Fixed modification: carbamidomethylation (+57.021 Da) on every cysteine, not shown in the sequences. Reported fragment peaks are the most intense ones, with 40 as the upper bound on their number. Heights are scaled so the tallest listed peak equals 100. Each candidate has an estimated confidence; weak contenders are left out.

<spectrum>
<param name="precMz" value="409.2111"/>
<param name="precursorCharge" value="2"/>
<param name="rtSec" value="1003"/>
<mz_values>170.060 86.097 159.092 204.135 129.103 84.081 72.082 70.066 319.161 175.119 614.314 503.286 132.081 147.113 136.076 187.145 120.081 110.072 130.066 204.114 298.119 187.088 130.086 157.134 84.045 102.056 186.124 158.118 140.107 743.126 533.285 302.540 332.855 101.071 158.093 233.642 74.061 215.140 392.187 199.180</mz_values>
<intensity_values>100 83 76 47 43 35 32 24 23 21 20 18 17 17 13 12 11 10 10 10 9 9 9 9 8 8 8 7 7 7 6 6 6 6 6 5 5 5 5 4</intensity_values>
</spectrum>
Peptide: WQAIDGK
Est. probability: 90%
Error: -6.5 ppm
Explained intensity: 53%
Cleavages seen: 4 of 6
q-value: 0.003
Taxon: Toxoplasma gondii
Stretches of unproven order: W1-Q2, A3-I4
Peak identities: 84.045 [Q-NH3 immonium]; 84.081 [K-NH3 immonium]; 86.097 [L/I immonium]; 101.071 [Q immonium]; 129.103 [y1-H2O]; 130.086 [y1-NH3]; 147.113 [y1]; 159.092 [W immonium]; 186.124 [y2-H2O]; 204.135 [y2]; 298.119 [b2-NH3]; 319.161 [y3]; 503.286 [y5]; 614.314 [y6-NH3]

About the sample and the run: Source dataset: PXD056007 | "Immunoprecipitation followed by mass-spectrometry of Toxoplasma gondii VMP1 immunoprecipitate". The sample derives from Toxoplasma gondii RH. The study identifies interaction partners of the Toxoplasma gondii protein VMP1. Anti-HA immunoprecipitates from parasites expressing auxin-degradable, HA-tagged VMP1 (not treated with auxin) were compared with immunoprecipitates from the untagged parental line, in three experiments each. Enzyme used for proteolysis: trypsin. Instrument = Q Exactive HF; fragmentation = HCD.